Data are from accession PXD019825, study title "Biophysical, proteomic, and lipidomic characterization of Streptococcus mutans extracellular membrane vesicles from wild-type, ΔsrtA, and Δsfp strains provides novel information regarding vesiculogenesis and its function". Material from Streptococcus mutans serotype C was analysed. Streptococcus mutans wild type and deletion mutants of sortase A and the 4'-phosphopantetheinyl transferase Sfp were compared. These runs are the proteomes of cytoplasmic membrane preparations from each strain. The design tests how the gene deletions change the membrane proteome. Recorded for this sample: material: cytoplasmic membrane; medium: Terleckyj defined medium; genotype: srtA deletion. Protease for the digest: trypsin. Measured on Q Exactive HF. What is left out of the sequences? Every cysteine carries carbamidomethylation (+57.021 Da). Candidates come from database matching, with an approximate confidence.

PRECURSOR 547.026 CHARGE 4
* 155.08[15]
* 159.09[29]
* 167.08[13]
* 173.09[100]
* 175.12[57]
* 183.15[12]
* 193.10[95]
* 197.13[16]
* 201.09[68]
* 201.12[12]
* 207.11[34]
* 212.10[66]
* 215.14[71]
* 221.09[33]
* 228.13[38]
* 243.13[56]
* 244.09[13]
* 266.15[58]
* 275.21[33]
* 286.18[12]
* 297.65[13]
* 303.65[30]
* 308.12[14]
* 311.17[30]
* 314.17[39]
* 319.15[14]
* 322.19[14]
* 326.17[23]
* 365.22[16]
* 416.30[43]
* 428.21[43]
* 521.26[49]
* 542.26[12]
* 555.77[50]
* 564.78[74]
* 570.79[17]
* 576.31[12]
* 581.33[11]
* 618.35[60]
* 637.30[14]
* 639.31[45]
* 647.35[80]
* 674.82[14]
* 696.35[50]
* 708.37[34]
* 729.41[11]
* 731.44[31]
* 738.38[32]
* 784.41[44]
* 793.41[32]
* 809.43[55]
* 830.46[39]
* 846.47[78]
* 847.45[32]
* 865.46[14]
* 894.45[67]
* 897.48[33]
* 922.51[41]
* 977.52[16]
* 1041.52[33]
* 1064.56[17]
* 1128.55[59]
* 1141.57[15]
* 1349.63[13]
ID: AEINPNVVGYSFTM[+15.9949]EEIKK (prob. 99%)
Formula: C97H153N23O32S | Calculated mass: 2184.0773 Da
Ion assignments:
  173.09 a2
  201.09 b2
  275.21 y2
  286.18 a3
  308.12 internal GYS
  311.17 internal PNV
  314.17 b3
  428.21 b4
  521.26 y8(2+)
  555.77 y9-18(2+)
  564.78 y9(2+)
  637.30 y10-18(2+)
  639.31 b6
  674.82 y11(2+)
  729.41 y6-64
  738.38 b7
  793.41 y6
  830.46 y7-64
  894.45 b9
  977.52 y8-64
  1041.52 y8
  1064.56 y9-64
  1128.55 y9